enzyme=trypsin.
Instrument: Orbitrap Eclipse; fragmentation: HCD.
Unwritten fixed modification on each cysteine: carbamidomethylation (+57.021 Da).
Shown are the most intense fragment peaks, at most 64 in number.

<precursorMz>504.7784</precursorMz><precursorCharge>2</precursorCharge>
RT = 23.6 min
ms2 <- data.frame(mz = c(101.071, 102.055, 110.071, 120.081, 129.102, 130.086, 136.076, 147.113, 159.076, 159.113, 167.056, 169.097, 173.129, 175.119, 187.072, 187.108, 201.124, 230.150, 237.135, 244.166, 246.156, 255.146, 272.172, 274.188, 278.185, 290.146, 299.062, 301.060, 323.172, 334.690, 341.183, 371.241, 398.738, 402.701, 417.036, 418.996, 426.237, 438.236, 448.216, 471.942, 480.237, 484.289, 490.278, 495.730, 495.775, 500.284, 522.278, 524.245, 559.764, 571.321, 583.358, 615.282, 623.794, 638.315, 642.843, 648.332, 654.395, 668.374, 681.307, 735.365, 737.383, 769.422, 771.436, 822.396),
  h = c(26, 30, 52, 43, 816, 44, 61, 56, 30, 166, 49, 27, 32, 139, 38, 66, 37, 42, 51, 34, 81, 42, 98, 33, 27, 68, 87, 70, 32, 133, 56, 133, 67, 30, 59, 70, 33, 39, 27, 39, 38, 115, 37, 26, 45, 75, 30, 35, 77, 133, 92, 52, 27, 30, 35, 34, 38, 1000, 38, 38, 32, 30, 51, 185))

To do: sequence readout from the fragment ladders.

The precursor at m/z 504.7784 with charge 2+ has a neutral mass of 1007.542 Da.

The y series goes from the C-terminus, and its starting value is water plus a proton (19.018):
y1 175.119: +156.101 = R
y2 272.172: +97.053 = P
y3 371.241: +99.069 = V
y4 500.284: +129.043 = E
y5 571.321: +71.037 = A
y6 668.374: +97.053 = P
Beyond the last y ion, up to the whole peptide (MH+): 340.18 = a gap of unknown composition

With a proton (1.007) as the starting point, the b ladder from the N-terminus reads:
b ion 341.183: +340.176 = a gap of unknown composition
b ion 438.236: +97.053 = P
b ion 638.315: +200.079 = possibly A + E
b ion 737.383: +99.068 = V
From the final b ion to the whole peptide (MH+ minus water): 253.16 = possibly P + R

What the steps support is [340.176]PAEVPR; they leave the rest open.

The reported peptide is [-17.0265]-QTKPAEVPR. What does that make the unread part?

[-17.0265]-QTK weighs 340.175, for the gap of 340.176.
Total: 1007.540 Da calculated, 1007.542 Da from the precursor.

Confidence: 0.99
Peak assignments:
mz,ion
175.119,y1
272.172,y2
371.241,y3
500.284,y4
571.321,y5
668.374,y6
334.690,y6++
398.738,y7++
341.183,b3
438.236,b4
638.315,b6
737.383,b7
255.146,y2-NH3
323.172,b3-H2O
495.775,p-H2O++
426.237,int KPAE
101.071,immonium Q
102.055,immonium E